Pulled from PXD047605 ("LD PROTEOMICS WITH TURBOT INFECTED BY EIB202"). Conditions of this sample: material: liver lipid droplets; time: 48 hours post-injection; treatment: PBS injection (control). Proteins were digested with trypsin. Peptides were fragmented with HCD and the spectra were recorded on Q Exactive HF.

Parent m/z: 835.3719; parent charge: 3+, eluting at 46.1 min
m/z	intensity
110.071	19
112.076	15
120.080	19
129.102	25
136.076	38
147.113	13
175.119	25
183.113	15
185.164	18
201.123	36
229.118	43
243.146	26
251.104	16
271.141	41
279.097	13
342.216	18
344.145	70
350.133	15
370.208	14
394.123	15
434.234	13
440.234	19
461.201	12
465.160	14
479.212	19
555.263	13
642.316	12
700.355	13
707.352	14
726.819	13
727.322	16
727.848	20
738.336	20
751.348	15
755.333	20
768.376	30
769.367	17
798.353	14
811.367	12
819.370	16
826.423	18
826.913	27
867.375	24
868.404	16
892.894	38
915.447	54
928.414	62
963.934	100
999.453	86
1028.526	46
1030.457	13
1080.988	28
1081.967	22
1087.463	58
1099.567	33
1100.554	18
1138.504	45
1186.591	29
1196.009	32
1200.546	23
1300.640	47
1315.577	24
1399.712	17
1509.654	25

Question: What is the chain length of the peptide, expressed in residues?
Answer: Residue count: 22.

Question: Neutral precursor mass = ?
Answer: 2503.094 Da, obtained as 3 × (m/z − 1.00728).

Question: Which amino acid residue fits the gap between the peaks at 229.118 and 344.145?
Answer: The difference is 115.027, which corresponds to aspartate (D), residue mass 115.027.

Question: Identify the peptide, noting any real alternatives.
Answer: LDDYAAAFQGHDIGYC[Carbamidomethyl]C[Carbamidomethyl]LGTTR [0.99]

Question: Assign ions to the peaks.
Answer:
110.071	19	imm(H)
112.076	15	?
120.080	19	imm(F)
129.102	25	?
136.076	38	imm(Y)
147.113	13	?
175.119	25	y1
183.113	15	?
185.164	18	?
201.123	36	a2
229.118	43	b2
243.146	26	?
251.104	16	internal-DY-CO
271.141	41	?
279.097	13	internal-DY
342.216	18	?
344.145	70	b3
350.133	15	internal-DYA
370.208	14	?
394.123	15	internal-DDY
434.234	13	y4
440.234	19	?
461.201	12	?
465.160	14	internal-DDYA
479.212	19	?
555.263	13	?
642.316	12	?
700.355	13	?
707.352	14	y6
726.819	13	y12 2+
727.322	16	y12 2+ 13C
727.848	20	?
738.336	20	?
751.348	15	?
755.333	20	y13 2+
768.376	30	?
769.367	17	?
798.353	14	?
811.367	12	?
819.370	16	b15 2+
826.423	18	?
826.913	27	?
867.375	24	?
868.404	16	?
892.894	38	y15 2+
915.447	54	?
928.414	62	y16 2+
963.934	100	y17 2+
999.453	86	y18 2+
1028.526	46	?
1030.457	13	y8
1080.988	28	y19 2+
1081.967	22	?
1087.463	58	y9
1099.567	33	?
1100.554	18	?
1138.504	45	y20 2+
1186.591	29	?
1196.009	32	y21 2+
1200.546	23	y10
1300.640	47	?
1315.577	24	y11
1399.712	17	?
1509.654	25	y13

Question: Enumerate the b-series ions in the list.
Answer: b2, b3 and b15.